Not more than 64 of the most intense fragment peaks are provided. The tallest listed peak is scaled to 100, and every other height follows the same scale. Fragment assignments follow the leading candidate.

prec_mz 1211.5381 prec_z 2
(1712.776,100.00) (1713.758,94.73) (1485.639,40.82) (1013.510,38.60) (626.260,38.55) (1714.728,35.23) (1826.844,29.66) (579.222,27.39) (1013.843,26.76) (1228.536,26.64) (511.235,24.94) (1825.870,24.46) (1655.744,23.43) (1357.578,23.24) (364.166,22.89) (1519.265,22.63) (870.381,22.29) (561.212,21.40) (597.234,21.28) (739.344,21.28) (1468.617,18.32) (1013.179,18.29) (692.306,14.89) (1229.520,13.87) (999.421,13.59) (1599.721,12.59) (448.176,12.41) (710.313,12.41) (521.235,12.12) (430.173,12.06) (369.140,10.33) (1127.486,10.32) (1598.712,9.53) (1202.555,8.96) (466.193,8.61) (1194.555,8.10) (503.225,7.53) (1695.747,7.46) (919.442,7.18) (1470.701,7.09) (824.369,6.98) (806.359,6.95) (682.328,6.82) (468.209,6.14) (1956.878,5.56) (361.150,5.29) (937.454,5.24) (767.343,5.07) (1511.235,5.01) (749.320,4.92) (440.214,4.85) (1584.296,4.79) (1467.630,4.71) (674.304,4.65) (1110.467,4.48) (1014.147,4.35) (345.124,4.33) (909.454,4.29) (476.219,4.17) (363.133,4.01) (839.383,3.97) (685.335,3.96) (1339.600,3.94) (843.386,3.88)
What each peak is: 1712.776 (y15+), 1485.639 (y12+), 626.260 (y5+), 579.222 (b6-H2O+), 1228.536 (y10+), 511.235 (y4+), 1825.870 (y16+), 1655.744 (y14+), 1357.578 (y11+), 364.166 (y3+), 870.381 (y7+), 597.234 (b6+), 739.344 (y6+), 1468.617 (y12-NH3+), 692.306 (b7-H2O+), 999.421 (y8+), 1599.721 (y13+ isotope), 448.176 (b5-H2O+), 710.313 (b7+), 1127.486 (y9+), 1598.712 (y13+), 1202.555 (precursor-H2O++), 466.193 (b5+), 1194.555 (b12+), 1695.747 (y15-NH3+), 919.442 (b10-H2O+), 824.369 (b9+), 806.359 (b9-H2O+), 682.328 (a7+), 1956.878 (y17+), 361.150 (b4-H2O+), 937.454 (b10+), 767.343 (b8+), 749.320 (b8-H2O+), 1467.630 (y12-H2O+), 1110.467 (y9-NH3+), 909.454 (a10+), 363.133 (int. SGSM)
Call: SFSGSMIGGIQETQEMLDFC(cam)GK
How sure: fair, 70%
Other possibilities: SFSGSMIGGIQETQEMIDFC(cam)GK (speculative, 30%)
Mass alone cannot separate the I and L versions.
Precursor neutral mass: 2421.062 Da

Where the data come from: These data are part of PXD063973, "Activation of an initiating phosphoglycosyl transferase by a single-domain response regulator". Species of origin: Myxococcus xanthus DK 1622. Experimental condition: strain: DK1622 background; material: cells. Enzymatic digestion was performed using trypsin. Instrument used: Orbitrap Exploris 480. Fragmentation used: HCD.